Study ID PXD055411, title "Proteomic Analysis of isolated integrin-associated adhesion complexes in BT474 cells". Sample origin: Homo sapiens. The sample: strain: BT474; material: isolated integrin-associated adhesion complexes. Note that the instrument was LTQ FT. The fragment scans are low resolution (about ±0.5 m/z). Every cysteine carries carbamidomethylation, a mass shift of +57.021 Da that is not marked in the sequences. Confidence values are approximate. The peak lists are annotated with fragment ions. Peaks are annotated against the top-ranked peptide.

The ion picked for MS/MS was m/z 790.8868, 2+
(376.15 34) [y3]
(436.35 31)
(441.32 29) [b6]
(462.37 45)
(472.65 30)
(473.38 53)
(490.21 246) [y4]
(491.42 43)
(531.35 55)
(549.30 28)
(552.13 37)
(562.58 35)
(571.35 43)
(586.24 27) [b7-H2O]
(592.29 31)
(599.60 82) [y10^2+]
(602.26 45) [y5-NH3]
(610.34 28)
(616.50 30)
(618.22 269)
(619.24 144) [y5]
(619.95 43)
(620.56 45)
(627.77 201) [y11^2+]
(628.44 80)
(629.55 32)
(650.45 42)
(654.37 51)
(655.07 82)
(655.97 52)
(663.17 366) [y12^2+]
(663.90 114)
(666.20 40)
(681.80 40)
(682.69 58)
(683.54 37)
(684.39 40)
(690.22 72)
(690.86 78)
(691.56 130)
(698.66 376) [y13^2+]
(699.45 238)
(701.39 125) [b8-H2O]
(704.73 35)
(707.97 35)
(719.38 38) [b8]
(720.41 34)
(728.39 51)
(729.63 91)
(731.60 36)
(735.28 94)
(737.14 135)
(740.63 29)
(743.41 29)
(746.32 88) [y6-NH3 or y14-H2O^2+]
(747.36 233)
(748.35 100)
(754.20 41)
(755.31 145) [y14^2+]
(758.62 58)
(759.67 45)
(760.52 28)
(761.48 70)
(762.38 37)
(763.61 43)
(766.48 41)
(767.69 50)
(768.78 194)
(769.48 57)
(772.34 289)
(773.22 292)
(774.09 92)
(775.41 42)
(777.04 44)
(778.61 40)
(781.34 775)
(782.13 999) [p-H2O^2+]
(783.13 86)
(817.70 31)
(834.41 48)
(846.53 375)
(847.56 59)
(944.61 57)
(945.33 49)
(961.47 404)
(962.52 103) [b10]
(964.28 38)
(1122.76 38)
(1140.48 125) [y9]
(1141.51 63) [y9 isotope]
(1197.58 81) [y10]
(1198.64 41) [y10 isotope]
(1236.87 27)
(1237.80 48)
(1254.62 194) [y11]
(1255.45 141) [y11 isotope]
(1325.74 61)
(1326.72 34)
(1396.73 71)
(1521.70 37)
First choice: ALAAGGYDVK[Oxidation]ENNSR
Match confidence: uncertain
Next best: ALAAGGYDVEK[Oxidation]NNSR (outside chance)